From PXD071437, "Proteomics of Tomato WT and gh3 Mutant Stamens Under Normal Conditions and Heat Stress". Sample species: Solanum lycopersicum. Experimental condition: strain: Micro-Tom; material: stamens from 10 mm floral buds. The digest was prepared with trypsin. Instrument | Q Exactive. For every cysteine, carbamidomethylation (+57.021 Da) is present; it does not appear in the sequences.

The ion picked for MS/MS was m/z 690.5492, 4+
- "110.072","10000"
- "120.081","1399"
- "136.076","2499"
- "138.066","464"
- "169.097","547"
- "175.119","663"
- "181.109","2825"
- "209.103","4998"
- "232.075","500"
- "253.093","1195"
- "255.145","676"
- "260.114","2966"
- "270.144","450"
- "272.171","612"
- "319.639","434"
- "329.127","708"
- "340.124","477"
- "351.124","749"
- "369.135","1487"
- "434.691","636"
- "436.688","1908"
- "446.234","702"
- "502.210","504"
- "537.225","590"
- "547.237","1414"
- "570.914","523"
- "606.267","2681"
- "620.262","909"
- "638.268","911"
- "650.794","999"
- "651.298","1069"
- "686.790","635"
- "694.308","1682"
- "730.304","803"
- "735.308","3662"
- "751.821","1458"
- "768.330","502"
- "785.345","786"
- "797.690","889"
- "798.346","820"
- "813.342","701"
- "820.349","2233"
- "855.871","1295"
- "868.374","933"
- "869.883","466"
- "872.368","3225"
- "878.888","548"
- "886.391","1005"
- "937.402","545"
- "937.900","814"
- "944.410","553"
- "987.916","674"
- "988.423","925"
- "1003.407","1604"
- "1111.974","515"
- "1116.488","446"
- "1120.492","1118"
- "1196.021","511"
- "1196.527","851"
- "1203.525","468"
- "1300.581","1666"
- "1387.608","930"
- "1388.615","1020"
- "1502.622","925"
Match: HACPATFTYAHDSPSLMHECSSPR
How sure: 99%
Formula: C116H171N35O38S3
Calculated mass: 2758.1686 Da
Explained intensity: 98%
Backbone bonds with an ion: 20 of 23
Taxon: Solanum lycopersicum
Peak annotations: 110.072 (imm. H); 120.081 (imm. F); 136.076 (imm. Y); 169.097 (int. PA); 175.119 (y1); 181.109 (a2); 209.103 (b2); 232.075 (int. AC); 253.093 (int. HD); 255.145 (y2-NH3); 260.114 (b5-H2O^2+); 270.144 (int. PAT); 272.171 (y2); 319.639 (b6^2+); 329.127 (int. ACP); 340.124 (int. HDS); 351.124 (b3-H2O); 369.135 (b3); 434.691 (b8-H2O^2+); 436.688 (y7^2+); 446.234 (y4); 502.210 (y8^2+); 537.225 (b5); 547.237 (y14^3+); 570.914 (y15^3+); 606.267 (y5); 620.262 (b6-H2O); 638.268 (b6); 650.794 (y11^2+); 651.298 (y11^2+ 13C); 686.790 (b12^2+); 694.308 (y12^2+); 730.304 (b13^2+); 735.308 (y6); 751.821 (y13^2+); 785.345 (b7); 797.690 (y21^3+); 813.342 (b15-H2O^2+); 820.349 (y14^2+); 855.871 (y15^2+); 868.374 (b8-H2O); 869.883 (b16-H2O^2+); 872.368 (y7); 878.888 (b16^2+); 886.391 (b8); 937.402 (y16^2+); 937.900 (y16^2+ 13C); 944.410 (b17^2+); 987.916 (y17^2+); 988.423 (y17^2+ 13C); 1003.407 (y8); 1111.974 (y19^2+); 1116.488 (y9); 1120.492 (b10); 1196.021 (y21^2+); 1196.527 (y21^2+ 13C); 1203.525 (y10); 1300.581 (y11); 1387.608 (y12); 1388.615 (y12 13C); 1502.622 (y13)